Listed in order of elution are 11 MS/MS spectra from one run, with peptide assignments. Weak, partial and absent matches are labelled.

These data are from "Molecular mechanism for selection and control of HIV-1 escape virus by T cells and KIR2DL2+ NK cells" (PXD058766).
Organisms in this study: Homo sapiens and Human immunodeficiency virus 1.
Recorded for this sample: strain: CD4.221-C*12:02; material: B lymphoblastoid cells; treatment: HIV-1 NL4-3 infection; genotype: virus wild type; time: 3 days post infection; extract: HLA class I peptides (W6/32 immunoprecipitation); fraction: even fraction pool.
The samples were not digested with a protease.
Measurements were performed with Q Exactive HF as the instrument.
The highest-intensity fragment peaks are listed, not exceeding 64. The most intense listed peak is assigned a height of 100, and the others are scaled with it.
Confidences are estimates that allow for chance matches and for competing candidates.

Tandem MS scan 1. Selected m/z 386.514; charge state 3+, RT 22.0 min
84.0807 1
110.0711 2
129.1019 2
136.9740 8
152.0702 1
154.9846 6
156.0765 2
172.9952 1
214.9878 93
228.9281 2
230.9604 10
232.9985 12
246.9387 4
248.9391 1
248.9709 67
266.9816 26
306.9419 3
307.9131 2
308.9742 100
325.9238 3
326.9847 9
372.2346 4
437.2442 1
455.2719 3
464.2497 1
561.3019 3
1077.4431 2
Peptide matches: unassigned

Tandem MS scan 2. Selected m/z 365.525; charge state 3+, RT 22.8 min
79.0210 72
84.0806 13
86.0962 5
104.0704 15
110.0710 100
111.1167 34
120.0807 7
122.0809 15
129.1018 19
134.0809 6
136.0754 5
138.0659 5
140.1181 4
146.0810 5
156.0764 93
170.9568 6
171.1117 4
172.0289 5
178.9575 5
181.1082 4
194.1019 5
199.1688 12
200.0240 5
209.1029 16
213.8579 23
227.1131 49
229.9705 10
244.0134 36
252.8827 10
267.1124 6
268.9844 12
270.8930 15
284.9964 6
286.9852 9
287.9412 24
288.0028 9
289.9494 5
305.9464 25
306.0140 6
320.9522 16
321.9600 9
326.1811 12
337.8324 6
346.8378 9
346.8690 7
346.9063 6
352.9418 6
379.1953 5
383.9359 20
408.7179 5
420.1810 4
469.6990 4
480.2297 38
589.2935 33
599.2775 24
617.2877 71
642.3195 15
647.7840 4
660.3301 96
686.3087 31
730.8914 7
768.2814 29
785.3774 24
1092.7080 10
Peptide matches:
* HARHSARPY	50%
Ions assigned: 110.0710 [immonium H] | 660.3301 [b6+] | 589.2935 [b5+] | 209.1029 [b2+] | 642.3195 [b6-H2O+] | 408.7179 [b7++] | 136.0754 [immonium Y] | 181.1082 [a2+]

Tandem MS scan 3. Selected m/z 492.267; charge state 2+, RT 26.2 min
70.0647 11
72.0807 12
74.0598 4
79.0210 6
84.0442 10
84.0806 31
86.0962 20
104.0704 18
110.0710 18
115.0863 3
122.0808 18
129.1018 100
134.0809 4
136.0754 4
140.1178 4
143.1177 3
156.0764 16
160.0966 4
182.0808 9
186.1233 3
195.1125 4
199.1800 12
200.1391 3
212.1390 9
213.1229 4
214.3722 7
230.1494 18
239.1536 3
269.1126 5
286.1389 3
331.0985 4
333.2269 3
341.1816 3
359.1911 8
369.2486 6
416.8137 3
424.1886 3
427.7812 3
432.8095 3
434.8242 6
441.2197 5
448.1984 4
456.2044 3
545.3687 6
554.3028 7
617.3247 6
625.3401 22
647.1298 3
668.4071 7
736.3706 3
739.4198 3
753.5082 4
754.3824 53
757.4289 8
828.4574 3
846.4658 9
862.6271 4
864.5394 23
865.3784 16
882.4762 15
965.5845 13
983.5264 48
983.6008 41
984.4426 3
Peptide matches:
* TKEAIREH	99%
Monoisotopic mass: 982.5196 Da; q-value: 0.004
Ions assigned: 754.3824 [y6+] | 983.5264 [prec+] | 84.0806 [immonium K-NH3] | 625.3401 [y5+] | 86.0962 [immonium L/I] | 110.0710 [immonium H] | 230.1494 [b2+] | 156.0764 [y1+] | 882.4762 [y7+] | 84.0442 [immonium E-H2O] | 212.1390 [b2-H2O+] | 359.1911 [b3+] | 554.3028 [y4+] | 441.2197 [y3+] | 74.0598 [a1+] | 213.1229 [b2-NH3+] | 341.1816 [b3-H2O+] | 828.4574 [b7+] | 736.3706 [y6-H2O+] | 424.1886 [y3-NH3+]

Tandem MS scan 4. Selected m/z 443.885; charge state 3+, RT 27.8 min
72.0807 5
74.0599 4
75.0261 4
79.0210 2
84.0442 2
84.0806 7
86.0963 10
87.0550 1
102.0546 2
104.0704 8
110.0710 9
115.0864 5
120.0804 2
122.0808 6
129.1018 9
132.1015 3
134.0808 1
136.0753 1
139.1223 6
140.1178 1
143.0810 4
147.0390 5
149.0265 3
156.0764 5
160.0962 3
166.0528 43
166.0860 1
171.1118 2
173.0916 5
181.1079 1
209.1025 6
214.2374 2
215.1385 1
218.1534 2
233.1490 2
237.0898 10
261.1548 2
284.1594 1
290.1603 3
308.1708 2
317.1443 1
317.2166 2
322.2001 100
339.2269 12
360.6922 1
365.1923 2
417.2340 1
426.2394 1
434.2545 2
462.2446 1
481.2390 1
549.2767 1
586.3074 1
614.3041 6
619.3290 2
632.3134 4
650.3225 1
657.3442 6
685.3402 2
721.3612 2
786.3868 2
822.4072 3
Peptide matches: no confident match

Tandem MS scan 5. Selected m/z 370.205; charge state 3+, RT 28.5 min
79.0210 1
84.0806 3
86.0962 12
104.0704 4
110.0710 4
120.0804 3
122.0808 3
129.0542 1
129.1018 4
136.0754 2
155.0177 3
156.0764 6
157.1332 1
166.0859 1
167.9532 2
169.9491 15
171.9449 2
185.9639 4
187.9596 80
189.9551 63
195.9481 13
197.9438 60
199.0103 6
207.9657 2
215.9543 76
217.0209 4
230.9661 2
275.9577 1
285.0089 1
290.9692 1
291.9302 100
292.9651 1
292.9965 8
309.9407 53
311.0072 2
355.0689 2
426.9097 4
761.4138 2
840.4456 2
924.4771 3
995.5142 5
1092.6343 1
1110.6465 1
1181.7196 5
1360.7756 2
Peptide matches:
* IAYHRALQH	45%
Ions assigned: 86.0962 [immonium L/I] | 156.0764 [y1+] | 995.5142 [y8+] | 110.0710 [immonium H] | 924.4771 [y7+] | 761.4138 [y6+] | 136.0754 [immonium Y] | 157.1332 [a2+]

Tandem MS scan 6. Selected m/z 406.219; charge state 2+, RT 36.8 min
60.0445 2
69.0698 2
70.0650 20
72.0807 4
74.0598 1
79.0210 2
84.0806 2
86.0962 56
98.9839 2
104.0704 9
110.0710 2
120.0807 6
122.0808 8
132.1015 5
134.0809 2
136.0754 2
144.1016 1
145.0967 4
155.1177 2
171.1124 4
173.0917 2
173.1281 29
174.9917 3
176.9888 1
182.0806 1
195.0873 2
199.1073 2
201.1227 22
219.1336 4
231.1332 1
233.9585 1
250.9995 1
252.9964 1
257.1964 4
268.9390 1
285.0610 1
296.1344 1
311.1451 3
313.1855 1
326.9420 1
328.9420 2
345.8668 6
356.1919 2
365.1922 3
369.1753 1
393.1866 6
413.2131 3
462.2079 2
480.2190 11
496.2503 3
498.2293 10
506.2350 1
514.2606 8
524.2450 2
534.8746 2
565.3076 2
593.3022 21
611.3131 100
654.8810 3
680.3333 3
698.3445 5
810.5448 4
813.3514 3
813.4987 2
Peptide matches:
* ISPTGHSL	98%
Monoisotopic mass: 810.4236 Da; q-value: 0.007
Ions assigned: 611.3131 [y6+] | 86.0962 [immonium L/I] | 173.1281 [a2+] | 201.1227 [b2+] | 593.3022 [b6+] | 70.0650 [immonium P] | 480.2190 [internal PTGHS] | 514.2606 [y5+] | 393.1866 [internal PTGH] | 698.3445 [y7+] | 132.1015 [y1+] | 219.1336 [y2+] | 171.1124 [internal PT-CO] | 413.2131 [y4+] | 496.2503 [y5-H2O+] | 680.3333 [b7+] | 110.0710 [immonium H] | 356.1919 [y3+] | 195.0873 [internal GH] | 565.3076 [a6+] | 60.0445 [immonium S] | 199.1073 [internal PT] | 74.0598 [immonium T] | 296.1344 [internal TGH]

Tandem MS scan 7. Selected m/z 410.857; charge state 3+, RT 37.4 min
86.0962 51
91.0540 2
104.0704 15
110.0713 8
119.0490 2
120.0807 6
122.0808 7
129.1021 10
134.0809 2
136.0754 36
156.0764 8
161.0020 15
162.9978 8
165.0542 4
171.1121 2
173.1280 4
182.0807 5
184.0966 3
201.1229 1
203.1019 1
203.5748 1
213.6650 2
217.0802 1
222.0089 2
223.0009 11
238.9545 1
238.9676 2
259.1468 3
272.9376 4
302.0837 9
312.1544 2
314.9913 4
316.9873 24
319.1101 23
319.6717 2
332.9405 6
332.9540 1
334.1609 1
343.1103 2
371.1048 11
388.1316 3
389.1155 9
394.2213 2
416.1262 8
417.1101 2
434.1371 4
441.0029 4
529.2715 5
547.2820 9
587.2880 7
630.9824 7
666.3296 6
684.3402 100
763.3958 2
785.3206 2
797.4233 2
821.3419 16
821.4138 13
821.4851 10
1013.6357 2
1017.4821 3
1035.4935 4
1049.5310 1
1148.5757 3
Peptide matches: no confident match

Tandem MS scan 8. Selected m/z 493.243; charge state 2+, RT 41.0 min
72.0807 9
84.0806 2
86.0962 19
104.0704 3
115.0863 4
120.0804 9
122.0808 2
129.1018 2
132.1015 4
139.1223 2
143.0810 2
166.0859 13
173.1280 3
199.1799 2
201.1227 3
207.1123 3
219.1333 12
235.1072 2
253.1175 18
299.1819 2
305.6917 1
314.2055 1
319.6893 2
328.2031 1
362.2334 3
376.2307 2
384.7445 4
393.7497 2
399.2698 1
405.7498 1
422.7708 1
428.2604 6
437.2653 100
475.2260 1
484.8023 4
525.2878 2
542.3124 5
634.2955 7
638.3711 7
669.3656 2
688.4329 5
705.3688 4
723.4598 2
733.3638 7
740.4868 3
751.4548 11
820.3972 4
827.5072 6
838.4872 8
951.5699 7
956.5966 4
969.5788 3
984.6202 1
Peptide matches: unassigned

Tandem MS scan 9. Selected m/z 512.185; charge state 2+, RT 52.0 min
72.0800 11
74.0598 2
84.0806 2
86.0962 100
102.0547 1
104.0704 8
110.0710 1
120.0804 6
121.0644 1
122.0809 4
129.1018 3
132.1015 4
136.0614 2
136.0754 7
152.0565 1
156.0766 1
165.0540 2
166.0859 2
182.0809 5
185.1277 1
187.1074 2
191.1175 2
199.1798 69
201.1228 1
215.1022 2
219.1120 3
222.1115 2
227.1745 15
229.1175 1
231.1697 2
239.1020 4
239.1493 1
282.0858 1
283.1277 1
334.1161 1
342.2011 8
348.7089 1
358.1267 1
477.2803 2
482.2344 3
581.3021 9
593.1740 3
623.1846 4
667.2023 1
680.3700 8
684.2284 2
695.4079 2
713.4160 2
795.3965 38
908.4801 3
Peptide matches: not identified

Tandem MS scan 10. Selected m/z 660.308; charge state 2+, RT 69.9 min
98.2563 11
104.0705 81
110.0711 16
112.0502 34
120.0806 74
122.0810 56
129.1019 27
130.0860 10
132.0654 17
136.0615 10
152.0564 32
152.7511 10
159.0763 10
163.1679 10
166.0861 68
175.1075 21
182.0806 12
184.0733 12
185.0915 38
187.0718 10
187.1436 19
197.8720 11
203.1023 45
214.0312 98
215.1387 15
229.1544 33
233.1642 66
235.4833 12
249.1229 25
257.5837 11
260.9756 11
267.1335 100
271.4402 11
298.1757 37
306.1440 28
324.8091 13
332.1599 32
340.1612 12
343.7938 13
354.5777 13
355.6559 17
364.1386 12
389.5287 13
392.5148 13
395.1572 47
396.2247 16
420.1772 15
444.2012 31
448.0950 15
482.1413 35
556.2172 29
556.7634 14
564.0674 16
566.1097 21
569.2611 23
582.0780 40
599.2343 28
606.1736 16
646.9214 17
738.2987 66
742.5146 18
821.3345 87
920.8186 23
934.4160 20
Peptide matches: unidentified

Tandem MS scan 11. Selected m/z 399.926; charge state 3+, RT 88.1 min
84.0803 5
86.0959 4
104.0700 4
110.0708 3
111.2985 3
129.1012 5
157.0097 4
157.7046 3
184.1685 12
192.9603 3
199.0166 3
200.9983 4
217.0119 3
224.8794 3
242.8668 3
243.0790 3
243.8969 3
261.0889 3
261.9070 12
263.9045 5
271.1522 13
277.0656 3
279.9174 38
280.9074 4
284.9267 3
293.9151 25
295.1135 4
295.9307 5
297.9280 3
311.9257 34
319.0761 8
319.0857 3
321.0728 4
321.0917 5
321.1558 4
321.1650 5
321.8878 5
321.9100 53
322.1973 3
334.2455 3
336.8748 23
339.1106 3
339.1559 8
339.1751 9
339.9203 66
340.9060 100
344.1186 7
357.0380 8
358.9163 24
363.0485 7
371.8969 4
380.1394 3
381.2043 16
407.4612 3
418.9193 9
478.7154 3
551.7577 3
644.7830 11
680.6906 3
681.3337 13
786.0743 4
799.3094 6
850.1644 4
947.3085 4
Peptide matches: no reliable match